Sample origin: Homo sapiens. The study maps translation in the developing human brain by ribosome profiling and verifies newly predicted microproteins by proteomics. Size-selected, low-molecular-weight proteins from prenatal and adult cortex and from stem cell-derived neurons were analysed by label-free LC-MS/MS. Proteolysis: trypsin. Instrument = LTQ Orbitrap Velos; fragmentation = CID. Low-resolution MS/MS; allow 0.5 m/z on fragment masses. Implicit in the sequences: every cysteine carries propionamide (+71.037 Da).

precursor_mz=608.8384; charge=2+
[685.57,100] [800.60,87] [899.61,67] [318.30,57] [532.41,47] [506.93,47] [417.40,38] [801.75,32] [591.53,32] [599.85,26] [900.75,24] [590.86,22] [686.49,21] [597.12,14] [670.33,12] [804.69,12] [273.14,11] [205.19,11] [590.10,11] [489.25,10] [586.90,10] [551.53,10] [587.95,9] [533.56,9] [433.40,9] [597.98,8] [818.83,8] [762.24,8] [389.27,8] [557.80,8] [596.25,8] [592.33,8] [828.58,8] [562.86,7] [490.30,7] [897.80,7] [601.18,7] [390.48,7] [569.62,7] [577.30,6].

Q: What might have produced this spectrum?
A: GFIVDPVSNLR [almost certain, 99%]

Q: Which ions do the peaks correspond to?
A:
489.25 y4
685.57 y6
800.60 y7
899.61 y8
506.93 y9^2
205.19 b2
318.30 b3
417.40 b4
532.41 b5
389.27 a4
599.85 precursor-18^2
533.56 b5 iso1
686.49 y6 iso1
801.75 y7 iso1
900.75 y8 iso1